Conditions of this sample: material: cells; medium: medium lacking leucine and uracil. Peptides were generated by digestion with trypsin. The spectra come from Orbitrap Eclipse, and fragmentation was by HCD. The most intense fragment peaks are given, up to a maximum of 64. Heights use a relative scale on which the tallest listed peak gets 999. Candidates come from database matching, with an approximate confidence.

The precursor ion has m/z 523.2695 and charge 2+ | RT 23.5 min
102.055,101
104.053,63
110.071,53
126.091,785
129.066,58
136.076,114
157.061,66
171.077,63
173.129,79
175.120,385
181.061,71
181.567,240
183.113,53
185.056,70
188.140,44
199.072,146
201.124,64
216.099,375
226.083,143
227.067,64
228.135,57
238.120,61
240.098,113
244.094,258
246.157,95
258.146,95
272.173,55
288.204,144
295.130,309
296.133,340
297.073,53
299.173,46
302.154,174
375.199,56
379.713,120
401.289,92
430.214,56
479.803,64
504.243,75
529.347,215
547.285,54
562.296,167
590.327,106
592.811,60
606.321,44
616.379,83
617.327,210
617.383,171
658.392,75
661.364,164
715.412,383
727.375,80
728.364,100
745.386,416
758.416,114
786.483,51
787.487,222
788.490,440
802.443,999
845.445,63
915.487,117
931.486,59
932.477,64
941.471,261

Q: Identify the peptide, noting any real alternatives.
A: NESGEQLIR
Assignment confidence: confident, 99%
Alternatives: -

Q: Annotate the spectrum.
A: 175.120 [y1], 288.204 [y2], 401.289 [y3], 529.347 [y4], 658.392 [y5], 715.412 [y6], 802.443 [y7], 931.486 [y8], 244.094 [b2], 226.083 [b2-18], 227.067 [b2-17], 216.099 [a2], 102.055 [imm. E]
Apparently also in the isolation window: LSSPATLNSR [z=2] - 201.124 [b2], 590.327 [y5], 661.364 [y6], 758.416 [y7], 845.445 [y8], 932.477 [y9]